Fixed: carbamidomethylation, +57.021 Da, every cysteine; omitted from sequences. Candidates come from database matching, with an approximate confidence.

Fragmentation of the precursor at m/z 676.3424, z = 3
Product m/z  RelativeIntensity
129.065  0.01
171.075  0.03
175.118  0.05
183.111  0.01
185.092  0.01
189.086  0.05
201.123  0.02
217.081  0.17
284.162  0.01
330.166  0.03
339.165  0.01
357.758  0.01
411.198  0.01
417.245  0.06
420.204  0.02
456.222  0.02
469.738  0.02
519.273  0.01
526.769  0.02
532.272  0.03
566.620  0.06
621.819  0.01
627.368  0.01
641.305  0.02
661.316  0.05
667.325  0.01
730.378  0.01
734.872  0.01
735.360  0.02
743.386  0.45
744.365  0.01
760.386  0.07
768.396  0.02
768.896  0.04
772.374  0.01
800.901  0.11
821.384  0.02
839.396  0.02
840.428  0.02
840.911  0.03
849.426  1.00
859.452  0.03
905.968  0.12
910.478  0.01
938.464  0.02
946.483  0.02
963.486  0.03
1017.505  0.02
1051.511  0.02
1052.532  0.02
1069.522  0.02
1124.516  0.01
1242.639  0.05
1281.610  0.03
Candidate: TDLPDSRPQASVVEDIER
Reliability: 99%
Also possible: -
Modifications: none | Calculated mass: 2025.9967 Da | Precursor error: +4.3 ppm | Matched intensity: 82% | Protein's organism: Toxoplasma gondii | Observed mass: 2026.005 Da | Order not shown by the fragments: S6-R7, P8-A10, I16-E17
Fragment annotation: y1 175.118 | y3 417.245 | y4 532.272 | y5 661.316 | y6 760.386 | y7 859.452 | y8 946.483 | y11 1242.639 | y11++ 621.819 | y13++ 743.386 | y14++ 800.901 | y15++ 849.426 | y15+++ 566.620 | y16++ 905.968 | y17++ 963.486 | b2 217.081 | b3 330.166 | y13-NH3++ 734.872 | y15-H2O++ 840.428 | y15-NH3++ 840.911 | a2 189.086 | internal-PDSR 456.222

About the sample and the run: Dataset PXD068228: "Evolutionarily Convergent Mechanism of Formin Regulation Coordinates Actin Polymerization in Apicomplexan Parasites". The sample material stems from Toxoplasma gondii ME49. Sample conditions: strain: ME49; extract: in-gel tryptic digest. The digestion used trypsin. Source instrument: Orbitrap Eclipse.